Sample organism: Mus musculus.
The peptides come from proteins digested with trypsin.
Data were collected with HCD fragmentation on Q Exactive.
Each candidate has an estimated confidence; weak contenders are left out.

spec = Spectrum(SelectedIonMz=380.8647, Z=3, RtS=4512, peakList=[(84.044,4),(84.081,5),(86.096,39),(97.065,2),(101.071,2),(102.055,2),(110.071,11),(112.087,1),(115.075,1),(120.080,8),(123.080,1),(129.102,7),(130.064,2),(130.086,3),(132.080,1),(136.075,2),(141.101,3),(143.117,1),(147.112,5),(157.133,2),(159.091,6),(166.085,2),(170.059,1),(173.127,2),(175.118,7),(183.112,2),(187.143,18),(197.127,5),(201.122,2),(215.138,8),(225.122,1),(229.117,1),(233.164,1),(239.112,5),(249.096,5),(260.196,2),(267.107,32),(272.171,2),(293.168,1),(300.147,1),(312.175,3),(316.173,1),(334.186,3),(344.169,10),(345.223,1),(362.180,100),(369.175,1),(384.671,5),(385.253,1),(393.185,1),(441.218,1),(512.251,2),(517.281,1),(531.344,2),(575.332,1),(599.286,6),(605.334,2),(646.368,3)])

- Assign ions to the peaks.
  - 175.118: y1 +R
- 312.175: y2 +H
- 441.218: y3 +E
- 512.251: y4 +A
- 599.286: y5 +S
- 300.147: y5++
- 393.185: y6++ +W
- 384.671: y6-NH3++
- 225.122: b2-H2O
- 102.055: a1
- 215.138: a2
- 84.044: immonium E-H2O
- 86.096: immonium L/I
- 110.071: immonium H
- 112.087: immonium R-NH3
- 159.091: immonium W

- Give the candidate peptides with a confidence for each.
  ELLWSAEHR
Certainty: 99%